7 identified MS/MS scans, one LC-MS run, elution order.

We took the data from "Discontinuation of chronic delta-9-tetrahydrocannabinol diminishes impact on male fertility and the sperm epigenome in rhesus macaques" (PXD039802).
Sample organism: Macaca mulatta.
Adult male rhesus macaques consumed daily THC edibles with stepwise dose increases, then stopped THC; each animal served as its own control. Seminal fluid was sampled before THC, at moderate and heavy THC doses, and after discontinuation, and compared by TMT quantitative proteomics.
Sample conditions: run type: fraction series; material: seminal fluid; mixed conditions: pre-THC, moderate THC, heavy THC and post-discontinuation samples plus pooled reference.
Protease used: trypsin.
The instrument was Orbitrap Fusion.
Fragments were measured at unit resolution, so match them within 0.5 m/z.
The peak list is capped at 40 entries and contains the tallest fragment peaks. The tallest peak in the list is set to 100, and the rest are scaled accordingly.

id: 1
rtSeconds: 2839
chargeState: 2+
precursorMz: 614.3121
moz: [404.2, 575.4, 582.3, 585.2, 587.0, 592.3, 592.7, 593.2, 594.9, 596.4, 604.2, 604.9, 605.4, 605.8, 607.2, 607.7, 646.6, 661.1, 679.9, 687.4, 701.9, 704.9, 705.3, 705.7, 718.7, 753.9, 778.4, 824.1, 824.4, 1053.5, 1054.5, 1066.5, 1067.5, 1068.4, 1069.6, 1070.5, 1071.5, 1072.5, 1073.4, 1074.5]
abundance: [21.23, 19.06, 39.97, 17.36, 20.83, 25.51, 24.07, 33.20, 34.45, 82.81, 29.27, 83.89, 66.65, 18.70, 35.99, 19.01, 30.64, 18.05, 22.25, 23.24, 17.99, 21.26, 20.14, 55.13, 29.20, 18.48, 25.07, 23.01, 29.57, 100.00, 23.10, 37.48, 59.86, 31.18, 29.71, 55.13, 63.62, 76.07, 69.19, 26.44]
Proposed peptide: (+304.21)-VTLC(+57.02)C(+57.02)DR
Conf.: probable, 90%
Protein match: Prostate and testis expressed 4 (PATE4, G7NCX6)
Residues: 86-92
Order not shown by the fragments: T2-C4, C5-D6
Peaks accounted for: 404.2 is b1, 592.3 is y4-H2O, 605.4 is prec-H2O++, 705.3 is y5-H2O, 778.4 is b4, 824.4 is y6, 1053.5 is b6, 1054.5 is b6 isotope

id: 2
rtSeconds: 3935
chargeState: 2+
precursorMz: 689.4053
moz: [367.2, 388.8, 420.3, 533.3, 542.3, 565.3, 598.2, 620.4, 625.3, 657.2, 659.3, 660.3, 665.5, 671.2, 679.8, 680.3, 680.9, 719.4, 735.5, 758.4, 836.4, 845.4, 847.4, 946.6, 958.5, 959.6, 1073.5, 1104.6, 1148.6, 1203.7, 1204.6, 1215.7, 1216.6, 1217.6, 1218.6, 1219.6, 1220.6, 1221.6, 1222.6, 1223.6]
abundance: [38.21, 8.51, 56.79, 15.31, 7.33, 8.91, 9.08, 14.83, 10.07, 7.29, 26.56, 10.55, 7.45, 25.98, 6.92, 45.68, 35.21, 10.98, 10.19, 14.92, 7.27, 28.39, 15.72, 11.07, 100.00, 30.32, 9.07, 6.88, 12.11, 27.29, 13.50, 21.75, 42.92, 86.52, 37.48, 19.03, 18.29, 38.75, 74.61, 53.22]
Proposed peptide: (+304.21)-DLSVGAVSAVR
Conf.: confident, 99%
Protein match: Isoaspartyl peptidase/L-asparaginase (ASRGL1, F6SYY2)
Residues: 86-96
Order not shown by the fragments: G5-A6, S8-A9
Peaks accounted for: 420.3 is b1, 533.3 is b2, 620.4 is b3, 659.3 is y7, 660.3 is y7 isotope, 680.3 is prec-H2O++, 719.4 is b4, 758.4 is y8, 845.4 is y9, 847.4 is b6, 946.6 is b7, 958.5 is y10, 959.6 is y10 isotope, 1104.6 is b9, 1203.7 is b10, 1204.6 is b10 isotope

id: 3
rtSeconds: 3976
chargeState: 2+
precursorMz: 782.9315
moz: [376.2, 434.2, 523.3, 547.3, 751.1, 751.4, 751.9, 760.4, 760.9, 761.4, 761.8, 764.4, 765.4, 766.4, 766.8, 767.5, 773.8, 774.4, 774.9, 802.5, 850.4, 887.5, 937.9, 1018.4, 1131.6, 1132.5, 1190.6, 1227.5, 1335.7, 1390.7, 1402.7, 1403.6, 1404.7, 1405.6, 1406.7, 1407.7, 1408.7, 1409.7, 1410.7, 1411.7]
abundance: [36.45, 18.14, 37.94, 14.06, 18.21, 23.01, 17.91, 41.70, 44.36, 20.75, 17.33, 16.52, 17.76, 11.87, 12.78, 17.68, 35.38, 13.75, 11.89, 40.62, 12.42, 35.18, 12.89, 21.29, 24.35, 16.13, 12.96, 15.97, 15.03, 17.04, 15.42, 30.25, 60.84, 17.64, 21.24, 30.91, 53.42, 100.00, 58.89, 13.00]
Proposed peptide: (+304.21)-ELSESLQVAER
Conf.: probable, 90%
Protein match: Clusterin (CLU, A0A5F7ZJ02)
Residues: 366-376
Order not shown by the fragments: S3-E4, L6-V8, A9-E10
Peaks accounted for: 434.2 is b1, 547.3 is b2, 773.8 is prec-H2O++, 802.5 is y7, 850.4 is b5, 1018.4 is y9, 1131.6 is y10, 1132.5 is y10 isotope, 1190.6 is b8, 1390.7 is b10

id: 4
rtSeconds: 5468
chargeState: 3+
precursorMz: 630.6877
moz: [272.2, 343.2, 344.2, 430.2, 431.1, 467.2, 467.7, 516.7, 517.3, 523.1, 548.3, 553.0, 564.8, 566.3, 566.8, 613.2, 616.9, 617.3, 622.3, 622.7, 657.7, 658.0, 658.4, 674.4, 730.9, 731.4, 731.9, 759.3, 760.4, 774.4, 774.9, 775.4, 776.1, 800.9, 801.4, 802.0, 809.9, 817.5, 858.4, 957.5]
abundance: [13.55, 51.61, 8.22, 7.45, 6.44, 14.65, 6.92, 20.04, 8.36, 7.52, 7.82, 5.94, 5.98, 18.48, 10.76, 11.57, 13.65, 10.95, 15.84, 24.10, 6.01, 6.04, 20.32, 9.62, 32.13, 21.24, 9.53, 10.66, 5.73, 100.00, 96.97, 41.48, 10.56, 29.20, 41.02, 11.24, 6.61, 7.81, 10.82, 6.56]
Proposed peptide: (+304.21)-AMGAAQVVVTDLSAPR
Conf.: probable, 90%
Protein match: Sorbitol dehydrogenase (SORD, F6XVN0)
Residues: 194-209
Order not shown by the fragments: A1-V7, P15-R16
Peaks accounted for: 272.2 is y2, 343.2 is y3, 430.2 is y4, 467.2 is b7++, 516.7 is b8++, 566.3 is b9++, 616.9 is b10++, 658.4 is y6, 674.4 is b11++, 730.9 is b12++, 759.3 is y7, 760.4 is y7 isotope, 774.4 is b13++, 800.9 is b14-H2O++, 809.9 is b14++, 817.5 is b6-NH3, 858.4 is y8, 957.5 is y9

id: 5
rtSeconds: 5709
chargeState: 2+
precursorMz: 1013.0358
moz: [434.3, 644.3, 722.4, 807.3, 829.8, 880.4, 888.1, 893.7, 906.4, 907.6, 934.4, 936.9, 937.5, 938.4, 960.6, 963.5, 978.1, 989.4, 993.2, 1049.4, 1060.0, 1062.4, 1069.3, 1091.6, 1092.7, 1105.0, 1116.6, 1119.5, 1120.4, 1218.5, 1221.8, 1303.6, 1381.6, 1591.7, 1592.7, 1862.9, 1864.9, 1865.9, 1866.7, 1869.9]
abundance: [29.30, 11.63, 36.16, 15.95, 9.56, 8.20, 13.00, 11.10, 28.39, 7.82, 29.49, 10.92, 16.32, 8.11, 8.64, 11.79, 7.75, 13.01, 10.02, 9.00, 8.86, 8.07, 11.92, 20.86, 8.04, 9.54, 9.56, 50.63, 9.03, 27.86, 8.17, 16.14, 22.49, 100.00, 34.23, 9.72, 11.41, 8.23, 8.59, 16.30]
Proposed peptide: (+304.21)-EPLYVGGAPDFSELAR
Conf.: probable, 90%
Protein match: Agrin (AGRN, A0A1D5QLN8)
Residues: 1764-1779
Order not shown by the fragments: P2-L3, G7-A8, P9-D10, F11-R16
Peaks accounted for: 434.3 is b1, 644.3 is b3, 722.4 is y6, 807.3 is b4, 906.4 is b5, 907.6 is b5 isotope, 934.4 is y8, 963.5 is b6, 1062.4 is y10, 1091.6 is b8, 1092.7 is b8 isotope, 1119.5 is y11, 1120.4 is y11 isotope, 1218.5 is y12, 1303.6 is b10, 1381.6 is y13, 1591.7 is y15, 1592.7 is y15 isotope

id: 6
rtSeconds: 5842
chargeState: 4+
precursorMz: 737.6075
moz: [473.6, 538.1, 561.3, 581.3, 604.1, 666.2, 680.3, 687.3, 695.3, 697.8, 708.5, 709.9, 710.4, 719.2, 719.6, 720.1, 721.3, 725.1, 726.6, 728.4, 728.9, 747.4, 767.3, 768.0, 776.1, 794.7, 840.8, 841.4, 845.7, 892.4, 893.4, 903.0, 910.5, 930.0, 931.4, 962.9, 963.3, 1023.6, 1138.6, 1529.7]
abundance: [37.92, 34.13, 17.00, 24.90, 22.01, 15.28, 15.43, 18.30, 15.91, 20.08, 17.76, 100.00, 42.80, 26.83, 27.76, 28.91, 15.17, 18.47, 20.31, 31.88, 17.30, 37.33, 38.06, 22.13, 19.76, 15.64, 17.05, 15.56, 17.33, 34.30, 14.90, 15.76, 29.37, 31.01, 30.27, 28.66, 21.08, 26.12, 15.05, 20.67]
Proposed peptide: (+304.21)-ALEEYLDEFDPC(+57.02)HC(+57.02)RPC(+57.02)K(+304.21)
Conf.: confident, 99%
Protein match: Complement component C7 (C7, A0A1D5Q0A8)
Residues: 456-473
Order not shown by the fragments: A1-E4, P11-C12, H13-R15, P16-K18
Peaks accounted for: 561.3 is y10+++, 581.3 is y6++, 604.1 is y11+++, 680.3 is y13+++, 708.5 is y3, 709.9 is y8++, 747.4 is b4, 767.3 is y9++, 840.8 is y10++, 892.4 is b5-H2O, 893.4 is b5-H2O isotope, 910.5 is b5, 963.3 is y12++, 1023.6 is b6, 1138.6 is b7, 1529.7 is b10

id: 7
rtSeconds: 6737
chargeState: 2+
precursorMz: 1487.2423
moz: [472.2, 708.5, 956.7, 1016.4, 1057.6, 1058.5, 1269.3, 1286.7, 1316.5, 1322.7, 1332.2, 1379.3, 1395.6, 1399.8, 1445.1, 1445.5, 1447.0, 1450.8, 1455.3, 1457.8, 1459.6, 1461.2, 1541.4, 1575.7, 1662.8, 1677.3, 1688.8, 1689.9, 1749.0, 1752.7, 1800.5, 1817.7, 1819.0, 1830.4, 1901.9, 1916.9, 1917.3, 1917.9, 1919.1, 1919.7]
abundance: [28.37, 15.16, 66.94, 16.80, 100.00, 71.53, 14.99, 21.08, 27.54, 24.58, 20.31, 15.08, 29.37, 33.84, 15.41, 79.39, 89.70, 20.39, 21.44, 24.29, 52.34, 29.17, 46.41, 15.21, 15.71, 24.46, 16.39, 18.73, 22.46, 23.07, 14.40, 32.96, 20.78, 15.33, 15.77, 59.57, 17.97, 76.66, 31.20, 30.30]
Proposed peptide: (+304.21)-QEYSENNENYIEVPLIFDPVTR
Conf.: probable, 90%
Order not shown by the fragments: Q1-Y10, P14-D18, P19-R22
Peaks accounted for: 472.2 is y4, 1057.6 is y9, 1058.5 is y9 isotope, 1395.6 is b9-NH3, 1575.7 is b10, 1688.8 is b11, 1689.9 is b11 isotope, 1817.7 is b12, 1901.9 is y16-NH3, 1916.9 is b13